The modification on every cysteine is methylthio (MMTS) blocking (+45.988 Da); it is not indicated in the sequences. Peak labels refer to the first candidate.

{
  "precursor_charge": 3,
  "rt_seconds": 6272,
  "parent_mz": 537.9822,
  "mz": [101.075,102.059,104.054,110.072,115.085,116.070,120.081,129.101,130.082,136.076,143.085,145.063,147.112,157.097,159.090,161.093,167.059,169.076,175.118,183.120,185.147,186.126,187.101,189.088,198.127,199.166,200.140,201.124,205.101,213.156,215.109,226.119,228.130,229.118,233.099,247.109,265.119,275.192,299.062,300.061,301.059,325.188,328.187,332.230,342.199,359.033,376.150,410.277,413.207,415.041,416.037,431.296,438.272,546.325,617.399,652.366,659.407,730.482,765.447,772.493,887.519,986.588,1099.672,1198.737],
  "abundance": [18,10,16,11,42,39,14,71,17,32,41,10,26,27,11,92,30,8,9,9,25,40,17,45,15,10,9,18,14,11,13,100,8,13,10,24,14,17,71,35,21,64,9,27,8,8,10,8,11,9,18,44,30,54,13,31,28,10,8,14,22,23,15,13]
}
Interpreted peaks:
mz,ion
161.093,a2
129.101,y1-H2O
325.188,int PQV
546.325,y5
189.088,b2
431.296,y4
652.366,int PQVIVD
438.272,int PQVI
659.407,y6
332.230,y3
147.112,y1
986.588,y9
887.519,y8
1099.672,y10
772.493,y7
1198.737,y11
328.187,int IVD
Suggested sequence: TSPQVIVDLLDVGKK [99%]
Mods: none
Chemical formula: C72H126N18O23
Calculated monoisotopic mass: 1610.9243 Da
Matched intensity: 40%
Backbone bonds with an ion: 11 of 14
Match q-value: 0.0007
Residues whose order the peaks leave open: T1-S2, P3-Q4, G13-K14

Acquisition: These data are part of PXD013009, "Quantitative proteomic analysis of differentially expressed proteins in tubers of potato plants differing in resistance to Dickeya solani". Sample source (organism): Solanum tuberosum. Experimental condition: material: tuber tissue. The proteins had been digested by trypsin. MS instrument: Q Exactive.